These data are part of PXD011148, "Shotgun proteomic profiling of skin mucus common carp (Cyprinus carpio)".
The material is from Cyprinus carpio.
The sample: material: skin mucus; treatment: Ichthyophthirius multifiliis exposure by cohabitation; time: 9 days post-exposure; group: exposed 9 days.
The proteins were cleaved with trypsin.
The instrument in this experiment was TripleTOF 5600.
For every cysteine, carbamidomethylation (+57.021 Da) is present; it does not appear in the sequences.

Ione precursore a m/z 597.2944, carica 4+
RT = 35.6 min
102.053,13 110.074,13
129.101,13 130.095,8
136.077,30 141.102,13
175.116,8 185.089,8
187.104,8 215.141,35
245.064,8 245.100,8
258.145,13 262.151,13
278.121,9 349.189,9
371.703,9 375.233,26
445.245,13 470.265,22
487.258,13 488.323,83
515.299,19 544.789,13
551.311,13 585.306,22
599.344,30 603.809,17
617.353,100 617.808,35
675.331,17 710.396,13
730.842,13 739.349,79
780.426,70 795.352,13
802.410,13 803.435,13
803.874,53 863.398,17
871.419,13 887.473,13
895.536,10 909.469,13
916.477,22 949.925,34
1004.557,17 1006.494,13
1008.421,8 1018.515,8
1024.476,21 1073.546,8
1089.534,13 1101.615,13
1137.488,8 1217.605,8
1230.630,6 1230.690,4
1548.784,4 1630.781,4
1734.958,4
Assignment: RLAEDRYTTQQDEYELTVR (confidence 99%)
Mods: none | Molecular formula: C101H160N30O37 | Intensity explained: 60% | Observed mass: 2385.148 Da | Residues whose order the peaks leave open: R1-E4, R6-Q10, T17-V18
Ion assignments: immonium E = 102.053 | immonium Y = 136.077 | y1 = 175.116 | y3 = 375.233 | b4 = 470.265 | y4 = 488.323 | b5 = 585.306 | y5-H2O = 599.344 | y5 = 617.353 | b10++ = 617.808 | b12-NH3++ = 730.842 | b12++ = 739.349 | y6 = 780.426 | b13-NH3++ = 795.352 | b13++ = 803.874 | y7 = 909.469 | b15++ = 949.925 | y8-H2O = 1006.494 | y8 = 1024.476 | b9-NH3 = 1089.534 | b10-NH3 = 1217.605